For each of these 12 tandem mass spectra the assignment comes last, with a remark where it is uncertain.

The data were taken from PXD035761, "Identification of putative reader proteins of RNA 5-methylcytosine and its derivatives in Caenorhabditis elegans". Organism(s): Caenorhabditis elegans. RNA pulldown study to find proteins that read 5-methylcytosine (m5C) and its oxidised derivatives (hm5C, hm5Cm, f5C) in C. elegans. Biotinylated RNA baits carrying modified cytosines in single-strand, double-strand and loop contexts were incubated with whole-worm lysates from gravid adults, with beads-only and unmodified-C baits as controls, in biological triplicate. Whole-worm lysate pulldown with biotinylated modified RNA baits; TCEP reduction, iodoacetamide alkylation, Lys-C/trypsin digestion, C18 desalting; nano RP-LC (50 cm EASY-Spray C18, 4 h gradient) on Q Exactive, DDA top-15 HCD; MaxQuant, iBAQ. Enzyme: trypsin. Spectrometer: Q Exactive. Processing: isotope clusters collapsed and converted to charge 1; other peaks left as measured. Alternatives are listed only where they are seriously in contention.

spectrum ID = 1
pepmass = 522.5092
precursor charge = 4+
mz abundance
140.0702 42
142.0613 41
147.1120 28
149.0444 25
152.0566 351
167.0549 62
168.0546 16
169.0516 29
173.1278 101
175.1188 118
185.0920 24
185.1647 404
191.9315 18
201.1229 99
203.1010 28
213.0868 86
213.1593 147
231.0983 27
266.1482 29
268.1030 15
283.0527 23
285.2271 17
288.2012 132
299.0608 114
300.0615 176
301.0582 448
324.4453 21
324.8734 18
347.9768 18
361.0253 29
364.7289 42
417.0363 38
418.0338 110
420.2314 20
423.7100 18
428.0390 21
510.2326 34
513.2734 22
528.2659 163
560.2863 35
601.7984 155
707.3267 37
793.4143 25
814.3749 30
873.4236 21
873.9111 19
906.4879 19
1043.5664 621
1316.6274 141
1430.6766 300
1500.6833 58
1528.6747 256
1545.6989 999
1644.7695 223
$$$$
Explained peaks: 175.1188 y1 +R, 288.2012 y2 +I, 420.2314 y6 2+, 528.2659 y8 2+ +SE, 601.7984 y9 2+ +F, 1316.6274 y10 +N, 1430.6766 y11 +N, 1545.6989 y12 +N(deam), 1644.7695 y13 +V, 873.4236 y14 2+ +T, 213.1593 b2 +LV, 707.3267 y11-NH3 2+, 1528.6747 y12-NH3, 814.3749 y13-NH3 2+, 185.1647 a2, 173.1278 int TV-CO, 201.1229 int TV, 203.1010 int ET-CO, 213.0868 int ET-H2O, 231.0983 int ET
Putative IDs:
1. LVETVN(deam)NNFSERHEEIR [0.75]
2. LVETVNN(deam)NFSERHEEIR [0.15]
3. LVETVNNN(deam)FSERHEEIR [0.05]
Too few site-determining ions to place the modification firmly.
Protein's organism: Caenorhabditis elegans

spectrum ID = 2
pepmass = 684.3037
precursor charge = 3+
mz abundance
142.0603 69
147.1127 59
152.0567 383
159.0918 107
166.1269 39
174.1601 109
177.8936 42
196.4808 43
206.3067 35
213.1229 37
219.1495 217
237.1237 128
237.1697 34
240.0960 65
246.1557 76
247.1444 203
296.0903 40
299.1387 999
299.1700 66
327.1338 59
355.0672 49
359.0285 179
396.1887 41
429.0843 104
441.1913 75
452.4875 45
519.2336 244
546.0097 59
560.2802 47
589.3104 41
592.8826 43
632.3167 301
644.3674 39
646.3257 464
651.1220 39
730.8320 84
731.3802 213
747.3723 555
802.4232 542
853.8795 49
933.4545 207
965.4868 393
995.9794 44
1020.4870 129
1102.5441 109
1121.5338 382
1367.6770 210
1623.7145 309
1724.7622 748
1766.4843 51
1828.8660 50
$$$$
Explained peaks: 519.2336 y4, 632.3167 y5 +I, 731.3802 y6 +V, 802.4232 y7 +A, 965.4868 y8 +Y, 1102.5441 y9 +H, 730.8320 y12 2+ +DNT(fo), 1623.7145 y13 +Y, 1724.7622 y14 +T, 327.1338 b2 +YY, 853.8795 y14-H2O 2+, 299.1387 a2
Putative IDs:
1. YYTYDNT(fo)HYAVISC(cam)PR [0.85]
Mass error: +0.1 ppm | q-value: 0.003 | Protein's organism: Caenorhabditis elegans | Order not shown by the fragments: D5-T7, S13-R16

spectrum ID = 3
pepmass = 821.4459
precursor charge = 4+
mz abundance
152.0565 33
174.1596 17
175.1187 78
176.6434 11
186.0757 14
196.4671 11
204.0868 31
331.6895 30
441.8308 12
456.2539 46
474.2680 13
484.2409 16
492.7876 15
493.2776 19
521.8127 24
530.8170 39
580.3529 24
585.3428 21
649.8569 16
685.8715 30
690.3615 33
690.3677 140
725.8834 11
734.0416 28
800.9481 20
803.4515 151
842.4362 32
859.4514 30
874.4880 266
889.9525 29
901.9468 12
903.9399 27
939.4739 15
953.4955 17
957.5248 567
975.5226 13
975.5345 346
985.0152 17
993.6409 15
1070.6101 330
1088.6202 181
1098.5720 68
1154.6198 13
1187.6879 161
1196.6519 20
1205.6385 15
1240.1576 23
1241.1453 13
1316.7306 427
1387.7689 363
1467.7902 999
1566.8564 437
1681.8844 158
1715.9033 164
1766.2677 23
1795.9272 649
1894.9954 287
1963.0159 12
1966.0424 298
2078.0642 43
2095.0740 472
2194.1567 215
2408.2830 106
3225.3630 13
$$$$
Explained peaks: 175.1187 y1 +R, 492.7876 y9 2+, 685.8715 y13 2+, 1467.7902 y14 +P, 1566.8564 y15 +V, 1681.8844 y16 +D, 1795.9272 y17 +N, 1894.9954 y18 +V, 1966.0424 y19 +A, 2095.0740 y20 +E, 2194.1567 y21 +V, 2408.2830 y23 +TL, 1240.1576 y24 2+ +A, 456.2539 b4, 690.3677 b6 +PH, 803.4515 b7 +L, 874.4880 b8 +A, 975.5345 b9 +T, 1088.6202 b10 +L, 1187.6879 b11 +V, 1316.7306 b12 +E, 1387.7689 b13 +A, 800.9481 b15 2+ +VN, 1715.9033 b16 +D, 725.8834 y14-NH3 2+, 889.9525 y17-NH3 2+, 2078.0642 y20-NH3, 957.5248 b9-H2O, 1070.6101 b10-H2O, 585.3428 b11-H2O 2+, 649.8569 b12-H2O 2+, 484.2409 int PASVE
Putative IDs:
1. DRIAPHLATLVEAVNDVPASVEPSAVALRDR with an M+1 precursor [0.98]
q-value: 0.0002 | Protein's organism: Caenorhabditis elegans | Order not shown by the fragments: D1-A4, P5-H6, A19-E22, P23-D30

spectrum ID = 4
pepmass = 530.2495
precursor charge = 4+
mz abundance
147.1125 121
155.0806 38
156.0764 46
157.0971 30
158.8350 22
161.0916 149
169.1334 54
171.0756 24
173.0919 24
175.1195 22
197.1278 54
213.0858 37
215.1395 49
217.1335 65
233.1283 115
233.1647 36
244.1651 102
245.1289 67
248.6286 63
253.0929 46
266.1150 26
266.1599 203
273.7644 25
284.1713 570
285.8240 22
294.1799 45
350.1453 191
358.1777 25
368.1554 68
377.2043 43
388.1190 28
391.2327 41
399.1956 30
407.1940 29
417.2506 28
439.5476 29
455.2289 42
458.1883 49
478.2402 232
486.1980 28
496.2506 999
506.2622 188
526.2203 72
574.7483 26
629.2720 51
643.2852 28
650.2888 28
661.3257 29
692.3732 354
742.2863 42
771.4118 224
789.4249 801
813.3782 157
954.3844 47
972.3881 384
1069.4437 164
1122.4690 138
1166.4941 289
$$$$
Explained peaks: 147.1125 y1 +K, 284.1713 y2 +H, 399.1956 y3 +D, 496.2506 y4 +P, 248.6286 y4 2+, 692.3732 y6 +PV, 789.4249 y7 +P, 972.3881 b9, 1069.4437 b10 +P, 1166.4941 b11 +P, 266.1599 y2-H2O, 478.2402 y4-H2O, 771.4118 y7-H2O, 171.0756 b2-H2O, 954.3844 b9-H2O, 161.0916 a2, 155.0806 int GP, 169.1334 int PV-CO, 197.1278 int PV, 213.0858 int PD, 217.1335 int PF-CO, 245.1289 int PF, 253.0929 int DH, 294.1799 int PPV, 350.1453 int PDH, 358.1777 int PPY, 391.2327 int PPVP, 455.2289 int PPYP, 506.2622 int PPVPD
Putative IDs:
1. TSSPFIEEGPPYPPVPDHK with an aluminium ion in place of three protons (+23.958 Da) (unlocalised) [0.90]
Protein's organism: Caenorhabditis elegans

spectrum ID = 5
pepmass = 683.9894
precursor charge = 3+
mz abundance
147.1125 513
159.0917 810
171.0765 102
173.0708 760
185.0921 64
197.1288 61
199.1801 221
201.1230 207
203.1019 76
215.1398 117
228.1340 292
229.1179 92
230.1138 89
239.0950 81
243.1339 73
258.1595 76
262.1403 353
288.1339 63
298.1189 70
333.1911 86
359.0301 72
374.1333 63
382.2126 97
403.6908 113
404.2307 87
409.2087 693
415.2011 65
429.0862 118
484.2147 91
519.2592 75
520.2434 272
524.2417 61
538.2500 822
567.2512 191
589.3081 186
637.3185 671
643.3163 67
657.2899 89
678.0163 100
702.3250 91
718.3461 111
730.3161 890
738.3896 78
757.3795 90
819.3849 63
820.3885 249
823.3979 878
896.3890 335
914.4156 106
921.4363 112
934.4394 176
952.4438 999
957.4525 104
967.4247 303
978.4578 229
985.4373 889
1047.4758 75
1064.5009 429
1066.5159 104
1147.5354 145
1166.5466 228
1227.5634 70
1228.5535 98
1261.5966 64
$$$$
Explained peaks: 147.1125 y1 +K, 262.1403 y2 +D, 409.2087 y3 +F, 538.2500 y4 +E, 637.3185 y5 +V, 823.3979 y6 +W, 952.4438 y7 +E, 229.1179 b2 +DL, 567.2512 b5 +SH(cam)G, 730.3161 b6 +Y, 985.4373 b9 +PSA, 1227.5634 b11 +IE, 520.2434 y4-H2O, 403.6908 y6-NH3 2+, 896.3890 b8-H2O, 967.4247 b9-H2O, 484.2147 b9-H2O 2+, 201.1230 a2, 702.3250 a6, 185.0921 int PS, 215.1398 int IE-CO, 243.1339 int IE, 159.0917 Imm-W
Putative IDs:
1. DLSH(cam)GYPSAIEWVEFDK [0.70]

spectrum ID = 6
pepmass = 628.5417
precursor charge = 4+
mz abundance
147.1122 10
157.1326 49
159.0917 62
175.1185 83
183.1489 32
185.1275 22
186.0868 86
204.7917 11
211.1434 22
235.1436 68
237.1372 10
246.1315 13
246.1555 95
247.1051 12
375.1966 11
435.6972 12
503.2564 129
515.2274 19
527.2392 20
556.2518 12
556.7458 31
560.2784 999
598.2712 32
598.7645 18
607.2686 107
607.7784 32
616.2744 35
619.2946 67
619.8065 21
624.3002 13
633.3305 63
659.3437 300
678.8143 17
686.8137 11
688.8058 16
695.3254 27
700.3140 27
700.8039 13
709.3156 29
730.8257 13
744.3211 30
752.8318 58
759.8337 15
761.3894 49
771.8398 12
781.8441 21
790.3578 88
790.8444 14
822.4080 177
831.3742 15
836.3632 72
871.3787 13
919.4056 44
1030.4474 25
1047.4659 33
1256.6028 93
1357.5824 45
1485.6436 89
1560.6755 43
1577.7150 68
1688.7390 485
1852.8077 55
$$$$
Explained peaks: 175.1185 y1 +R, 246.1555 y2 +A, 375.1966 y3 +E, 503.2564 y5 +GA, 560.2784 y6 +G, 659.3437 y7 +V, 822.4080 y8 +Y, 871.3787 b7, 515.2274 b9 2+ +SA, 616.2744 b11 2+ +TT, 709.3156 b12 2+ +W, 752.8318 b13 2+ +S, 1852.8077 b16 +GQY, 556.7458 b10-H2O 2+, 607.2686 b11-H2O 2+, 700.3140 b12-H2O 2+, 700.8039 b12-NH3 2+, 744.3211 b13-NH3 2+, 836.3632 b15-H2O 2+, 186.0868 int NA, 159.0917 Imm-W
Putative IDs:
1. N(deam)NYRNAHSATTWSGQYVGGAEAR [0.40]
2. NN(deam)YRNAHSATTWSGQYVGGAEAR [0.30]
3. NNYRN(deam)AHSATTWSGQYVGGAEAR [0.25]
Too few site-determining ions to place the modification firmly.
Protein's organism: Streptomyces avidinii

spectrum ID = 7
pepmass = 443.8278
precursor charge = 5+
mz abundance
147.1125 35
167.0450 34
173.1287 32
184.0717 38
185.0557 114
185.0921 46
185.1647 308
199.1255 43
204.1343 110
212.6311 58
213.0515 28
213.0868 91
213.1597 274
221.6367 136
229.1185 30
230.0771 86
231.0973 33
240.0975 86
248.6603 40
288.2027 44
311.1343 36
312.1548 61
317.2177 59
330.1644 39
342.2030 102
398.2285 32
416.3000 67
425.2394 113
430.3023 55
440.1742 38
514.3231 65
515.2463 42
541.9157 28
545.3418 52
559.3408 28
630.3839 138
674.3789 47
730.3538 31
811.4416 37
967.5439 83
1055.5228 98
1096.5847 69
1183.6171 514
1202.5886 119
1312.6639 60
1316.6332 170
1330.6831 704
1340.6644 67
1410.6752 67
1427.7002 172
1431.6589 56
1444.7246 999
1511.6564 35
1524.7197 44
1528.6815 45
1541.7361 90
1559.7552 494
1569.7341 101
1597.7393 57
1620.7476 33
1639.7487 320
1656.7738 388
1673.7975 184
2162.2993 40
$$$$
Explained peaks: 147.1125 y1 +K, 416.3000 y3 +IR, 545.3418 y4 +E, 674.3789 y5 +E, 811.4416 y6 +H, 967.5439 y7 +R, 1096.5847 y8 +E, 1183.6171 y9 +S, 1330.6831 y10 +F, 1444.7246 y11 +N, 1559.7552 y12 +N(deam), 1673.7975 y13 +N, 213.1597 b2 +LV, 342.2030 b3 +E, 1541.7361 b13, 1312.6639 y10-H2O, 1427.7002 y11-NH3, 1656.7738 y13-NH3, 425.2394 b4-H2O, 1524.7197 b13-NH3, 185.1647 a2, 213.0868 int ET-H2O, 229.1185 int VE, 230.0771 int NN(deam), 231.0973 int ET, 312.1548 int VET-H2O, 330.1644 int VET
Putative IDs:
1. LVETVNN(deam)NFSERHEEIRK [0.85]
2. LVETVNNN(deam)FSERHEEIRK [0.10]
Too few site-determining ions to place the modification firmly.
Mass error: -0.1 ppm | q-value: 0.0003 | Protein's organism: Caenorhabditis elegans | Order not shown by the fragments: L1-V2, T4-V5, I16-R17

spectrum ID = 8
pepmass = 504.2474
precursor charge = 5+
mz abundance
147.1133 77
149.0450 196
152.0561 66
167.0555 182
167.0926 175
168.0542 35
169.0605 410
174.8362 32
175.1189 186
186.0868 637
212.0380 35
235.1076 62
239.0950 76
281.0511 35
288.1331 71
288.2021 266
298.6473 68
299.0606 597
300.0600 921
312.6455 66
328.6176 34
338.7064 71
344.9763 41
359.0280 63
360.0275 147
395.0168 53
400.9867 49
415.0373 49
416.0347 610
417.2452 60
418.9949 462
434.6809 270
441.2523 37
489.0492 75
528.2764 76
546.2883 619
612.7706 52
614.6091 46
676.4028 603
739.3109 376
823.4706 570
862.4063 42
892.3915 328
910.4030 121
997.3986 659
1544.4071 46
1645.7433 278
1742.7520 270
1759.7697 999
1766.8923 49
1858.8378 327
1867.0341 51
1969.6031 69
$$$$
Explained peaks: 175.1189 y1 +R, 288.2021 y2 +L, 417.2452 y3 +E, 546.2883 y4 +E, 312.6455 b5 2+, 739.3109 b6 +D, 434.6809 b7 2+ +E, 997.3986 b8 +E, 612.7706 b10 2+ +IN, 1645.7433 b13 +NLH(cam), 1759.7697 b14 +N, 1858.8378 b15 +V, 528.2764 y4-H2O, 1742.7520 b14-NH3
Putative IDs:
1. RSQDHDEEINNLH(cam)NVIEELR [0.70]

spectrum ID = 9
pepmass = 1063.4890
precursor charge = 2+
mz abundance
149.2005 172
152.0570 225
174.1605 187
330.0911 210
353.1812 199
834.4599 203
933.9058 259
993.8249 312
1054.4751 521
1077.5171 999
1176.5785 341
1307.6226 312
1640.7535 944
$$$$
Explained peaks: 1077.5171 y8, 1176.5785 y9 +V, 1307.6226 y10 +M, 1640.7535 y13 +GEF, 933.9058 y15-NH3 2+, 353.1812 b3-H2O, 1054.4751 precursor-H2O 2+
Putative IDs:
1. ELQN(deam)GEFMVTHC(cam)EIVYR [0.90]
Mass error: +1.2 ppm | Protein's organism: Caenorhabditis elegans | Order not shown by the fragments: E1-N4, G5-F7, T10-R17

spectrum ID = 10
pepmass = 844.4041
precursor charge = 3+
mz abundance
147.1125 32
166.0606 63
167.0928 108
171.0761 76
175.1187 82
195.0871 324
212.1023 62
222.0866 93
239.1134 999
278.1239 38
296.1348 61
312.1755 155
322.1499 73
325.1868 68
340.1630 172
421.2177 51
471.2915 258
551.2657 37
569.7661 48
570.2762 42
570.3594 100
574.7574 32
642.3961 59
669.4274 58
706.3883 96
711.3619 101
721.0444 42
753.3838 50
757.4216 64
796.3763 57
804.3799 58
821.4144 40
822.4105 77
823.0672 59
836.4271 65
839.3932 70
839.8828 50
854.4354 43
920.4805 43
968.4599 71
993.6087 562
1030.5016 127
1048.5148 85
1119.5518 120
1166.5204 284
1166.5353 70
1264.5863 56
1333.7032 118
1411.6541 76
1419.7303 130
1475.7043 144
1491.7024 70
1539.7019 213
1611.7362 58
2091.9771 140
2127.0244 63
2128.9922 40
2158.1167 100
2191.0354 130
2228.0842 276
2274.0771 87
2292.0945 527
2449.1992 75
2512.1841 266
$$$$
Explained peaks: 175.1187 y1 +R, 706.3883 y6, 821.4144 y7 +D, 920.4805 y8 +V, 1264.5863 y11 +DND, 1411.6541 y12 +F, 1539.7019 y14 +GA, 2091.9771 y20, 2191.0354 y21 +V, 2292.0945 y22 +T, 239.1134 b2 +TH, 340.1630 b3 +T, 854.4354 b9, 1048.5148 b11 +HG, 1119.5518 b12 +A, 642.3961 y6-CH4SO, 757.4216 y7-CH4SO, 804.3799 y7-NH3, 1475.7043 y14-CH4SO, 2228.0842 y22-CH4SO, 2274.0771 y22-H2O, 322.1499 b3-H2O, 421.2177 b4-H2O, 836.4271 b9-H2O, 1030.5016 b11-H2O, 551.2657 b12-H2O 2+, 167.0928 int HG-CO, 195.0871 int HG, 822.4105 y7 isotope
Putative IDs:
1. THTVTSGVAHGAFDNDVDALM(ox)SLR with an M+1 precursor [0.99]
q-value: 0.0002 | Protein's organism: Caenorhabditis elegans | Order not shown by the fragments: T1-H2, T5-A9, D14-D16, A19-L23

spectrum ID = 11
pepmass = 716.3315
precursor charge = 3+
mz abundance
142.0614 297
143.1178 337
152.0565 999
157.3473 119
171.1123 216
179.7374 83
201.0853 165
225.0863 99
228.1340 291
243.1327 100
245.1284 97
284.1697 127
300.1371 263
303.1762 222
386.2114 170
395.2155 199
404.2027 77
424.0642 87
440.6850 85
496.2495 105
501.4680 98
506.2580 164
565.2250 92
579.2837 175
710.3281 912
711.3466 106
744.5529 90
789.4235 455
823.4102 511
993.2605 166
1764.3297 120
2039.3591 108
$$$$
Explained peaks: 303.1762 y2 +QR, 579.2837 y4 +FE, 710.3281 y5 +M, 823.4102 y6 +L, 171.1123 b2 +AV, 143.1178 a2
Putative IDs:
1. AVAEIAAESM(ox)N(deam)GYLMFEQR [0.90]
Mass error: +0.7 ppm | Protein's organism: Caenorhabditis elegans | Order not shown by the fragments: A1-V2, A3-Y13, F16-E17, Q18-R19

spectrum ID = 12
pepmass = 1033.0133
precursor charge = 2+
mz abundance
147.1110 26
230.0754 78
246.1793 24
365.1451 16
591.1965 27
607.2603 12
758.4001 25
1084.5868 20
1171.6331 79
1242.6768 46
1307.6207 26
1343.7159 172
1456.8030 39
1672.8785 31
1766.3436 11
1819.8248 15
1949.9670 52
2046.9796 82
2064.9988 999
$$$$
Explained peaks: 147.1110 y1 +K, 246.1793 y2 +V, 758.4001 y7, 1084.5868 y10 +GLR, 1171.6331 y11 +S, 1242.6768 y12 +A, 1343.7159 y13 +T, 1456.8030 y14 +I, 1672.8785 y16 +SE, 1949.9670 y18 +NY, 230.0754 b2 +N(deam)N, 1307.6207 b12, 1819.8248 b17, 591.1965 b5-H2O, 365.1451 a3, 2064.9988 precursor
Putative IDs:
1. N(deam)NYSEITASGLRPTGQEVK [0.65]
2. NN(deam)YSEITASGLRPTGQEVK [0.30]
Too few site-determining ions to place the modification firmly.
Protein's organism: Caenorhabditis elegans